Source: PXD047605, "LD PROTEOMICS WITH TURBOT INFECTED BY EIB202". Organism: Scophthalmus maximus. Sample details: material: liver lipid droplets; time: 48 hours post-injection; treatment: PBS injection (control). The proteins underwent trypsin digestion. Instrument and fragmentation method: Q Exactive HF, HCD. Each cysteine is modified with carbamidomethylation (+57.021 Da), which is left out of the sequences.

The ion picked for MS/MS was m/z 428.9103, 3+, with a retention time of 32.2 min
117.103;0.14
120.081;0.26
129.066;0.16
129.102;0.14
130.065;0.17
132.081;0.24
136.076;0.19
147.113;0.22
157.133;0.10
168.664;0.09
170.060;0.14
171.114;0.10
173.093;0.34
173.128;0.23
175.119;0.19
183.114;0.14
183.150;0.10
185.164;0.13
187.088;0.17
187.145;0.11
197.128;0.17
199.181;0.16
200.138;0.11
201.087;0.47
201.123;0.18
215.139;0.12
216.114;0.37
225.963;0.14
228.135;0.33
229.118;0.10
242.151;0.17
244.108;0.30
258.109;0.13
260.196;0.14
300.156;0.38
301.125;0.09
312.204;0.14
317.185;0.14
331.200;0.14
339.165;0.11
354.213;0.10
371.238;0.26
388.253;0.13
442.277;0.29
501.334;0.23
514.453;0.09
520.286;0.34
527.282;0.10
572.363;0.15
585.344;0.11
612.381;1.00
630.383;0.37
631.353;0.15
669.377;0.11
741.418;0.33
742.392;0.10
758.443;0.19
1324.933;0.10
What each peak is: 129.102 is y1-H2O | 147.113 is y1 | 173.093 is a2 | 201.087 is b2 | 260.196 is y2 | 300.156 is b3 | 388.253 is y3 | 501.334 is y4 | 527.282 is b5 | 612.381 is y5-H2O | 630.383 is y5 | 741.418 is y6-NH3 | 758.443 is y6
Shortlist: {"AEVQVQELQLK": "very strong"}
PTMs: none
Formula: C56H97N15O19
Calculated mass: 1283.7085 Da
Error: +0.4 ppm
Explained intensity: 35%